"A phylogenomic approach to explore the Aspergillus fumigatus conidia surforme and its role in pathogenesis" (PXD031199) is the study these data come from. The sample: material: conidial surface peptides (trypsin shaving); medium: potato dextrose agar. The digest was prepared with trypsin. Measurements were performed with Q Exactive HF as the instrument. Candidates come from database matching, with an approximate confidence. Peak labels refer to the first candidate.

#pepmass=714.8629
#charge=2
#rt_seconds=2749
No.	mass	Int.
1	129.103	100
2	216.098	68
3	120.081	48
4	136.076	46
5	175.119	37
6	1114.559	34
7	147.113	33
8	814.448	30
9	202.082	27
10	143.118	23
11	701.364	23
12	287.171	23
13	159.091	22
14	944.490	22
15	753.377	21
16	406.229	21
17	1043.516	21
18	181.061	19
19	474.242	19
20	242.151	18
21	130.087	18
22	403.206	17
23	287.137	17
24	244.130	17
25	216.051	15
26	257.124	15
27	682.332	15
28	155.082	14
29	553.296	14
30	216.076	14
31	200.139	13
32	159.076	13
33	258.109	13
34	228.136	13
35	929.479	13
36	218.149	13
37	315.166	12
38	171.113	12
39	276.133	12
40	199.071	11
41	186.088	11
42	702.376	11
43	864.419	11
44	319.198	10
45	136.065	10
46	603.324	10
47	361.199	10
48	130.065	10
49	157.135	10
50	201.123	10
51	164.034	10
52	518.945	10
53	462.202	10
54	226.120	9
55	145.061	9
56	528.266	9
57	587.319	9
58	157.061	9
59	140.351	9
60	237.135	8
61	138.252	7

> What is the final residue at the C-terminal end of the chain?
R, arginine.

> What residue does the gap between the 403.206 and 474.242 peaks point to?
The match is alanine (A): gap 71.036, residue mass 71.037.

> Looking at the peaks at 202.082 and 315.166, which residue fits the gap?
Spacing 113.084 -> leucine or isoleucine (L/I), residue mass 113.084.

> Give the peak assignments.
175.12 (y(1)); 403.21 (y(3)); 474.24 (y(4)); 587.32 (y(5)); 701.36 (y(6)); 814.45 (y(7)); 929.48 (y(8)); 1043.52 (y(9)); 1114.56 (y(10)); 145.06 (b(2)); 202.08 (b(3)); 315.17 (b(4)); 287.17 (a(4)); 228.14 (int GGI); 242.15 (int GIA)

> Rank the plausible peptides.
SGGIANDLNLANNR [99%]

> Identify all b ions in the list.
b2, b3 and b4.

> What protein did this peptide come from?
Disulfide isomerase, putative (AFUA_2G10590, Q4X1B1, Aspergillus fumigatus), residues 23 to 36.